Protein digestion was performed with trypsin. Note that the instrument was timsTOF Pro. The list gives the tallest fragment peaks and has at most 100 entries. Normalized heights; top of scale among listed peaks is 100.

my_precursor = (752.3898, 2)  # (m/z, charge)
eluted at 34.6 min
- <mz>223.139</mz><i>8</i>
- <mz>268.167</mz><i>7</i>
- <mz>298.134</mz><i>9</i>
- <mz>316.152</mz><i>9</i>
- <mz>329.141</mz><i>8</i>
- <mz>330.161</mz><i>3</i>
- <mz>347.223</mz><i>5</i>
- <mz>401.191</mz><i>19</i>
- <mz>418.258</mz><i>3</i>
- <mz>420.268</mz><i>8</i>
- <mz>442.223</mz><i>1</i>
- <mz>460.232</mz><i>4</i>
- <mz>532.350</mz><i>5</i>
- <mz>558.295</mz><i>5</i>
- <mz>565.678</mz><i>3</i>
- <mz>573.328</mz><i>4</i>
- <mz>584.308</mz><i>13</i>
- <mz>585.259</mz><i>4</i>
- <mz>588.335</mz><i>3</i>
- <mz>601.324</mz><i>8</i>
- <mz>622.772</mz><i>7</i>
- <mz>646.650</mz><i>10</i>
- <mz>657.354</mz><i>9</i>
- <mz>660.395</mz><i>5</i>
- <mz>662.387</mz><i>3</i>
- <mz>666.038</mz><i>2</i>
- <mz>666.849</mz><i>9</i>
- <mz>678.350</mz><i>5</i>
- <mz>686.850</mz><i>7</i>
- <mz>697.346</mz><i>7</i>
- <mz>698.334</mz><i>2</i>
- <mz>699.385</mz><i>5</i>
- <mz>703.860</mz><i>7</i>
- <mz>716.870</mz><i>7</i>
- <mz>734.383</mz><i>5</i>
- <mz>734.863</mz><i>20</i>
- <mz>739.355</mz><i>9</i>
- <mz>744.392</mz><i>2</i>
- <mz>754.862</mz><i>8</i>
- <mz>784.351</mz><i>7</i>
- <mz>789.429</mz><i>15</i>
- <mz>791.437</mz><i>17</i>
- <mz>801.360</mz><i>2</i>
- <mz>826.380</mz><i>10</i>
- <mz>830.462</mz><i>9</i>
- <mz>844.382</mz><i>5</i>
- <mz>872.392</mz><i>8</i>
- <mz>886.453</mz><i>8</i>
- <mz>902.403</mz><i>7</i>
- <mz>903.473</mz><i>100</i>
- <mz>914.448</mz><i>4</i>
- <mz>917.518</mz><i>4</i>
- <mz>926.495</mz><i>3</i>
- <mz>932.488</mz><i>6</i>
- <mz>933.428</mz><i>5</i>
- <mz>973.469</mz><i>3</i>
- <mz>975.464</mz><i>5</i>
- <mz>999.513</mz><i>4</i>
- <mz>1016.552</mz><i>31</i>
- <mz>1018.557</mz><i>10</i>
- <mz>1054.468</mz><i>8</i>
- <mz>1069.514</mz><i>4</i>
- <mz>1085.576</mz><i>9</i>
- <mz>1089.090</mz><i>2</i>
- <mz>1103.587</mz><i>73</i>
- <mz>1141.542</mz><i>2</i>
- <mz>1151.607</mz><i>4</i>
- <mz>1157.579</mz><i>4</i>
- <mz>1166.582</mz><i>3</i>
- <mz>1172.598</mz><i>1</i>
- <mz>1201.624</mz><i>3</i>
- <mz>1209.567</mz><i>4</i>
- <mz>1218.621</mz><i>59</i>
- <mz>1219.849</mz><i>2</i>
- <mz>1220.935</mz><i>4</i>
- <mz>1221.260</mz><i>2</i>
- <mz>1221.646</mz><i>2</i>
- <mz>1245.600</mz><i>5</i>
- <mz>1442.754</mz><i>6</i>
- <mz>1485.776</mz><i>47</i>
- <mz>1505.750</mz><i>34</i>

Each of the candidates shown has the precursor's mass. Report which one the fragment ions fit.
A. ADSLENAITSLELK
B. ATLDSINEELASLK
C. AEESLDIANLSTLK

It is B, ATLDSINEELASLK.

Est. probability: 99%
Peak identities:
  268.17 b3-H2O
  330.16 internal TLD
  347.22 y3
  418.26 y4
  601.32 b6
  657.35 y12-H2O^2
  660.40 y6
  697.35 b7-H2O
  698.33 b7-NH3
  716.87 y13^2
  789.43 y7
  826.38 b8-H2O
  886.45 y8-NH3
  903.47 y8
  999.51 y9-NH3
  1016.55 y9
  1069.51 b10-NH3
  1085.58 y10-H2O
  1103.59 y10
  1157.58 b11
  1218.62 y11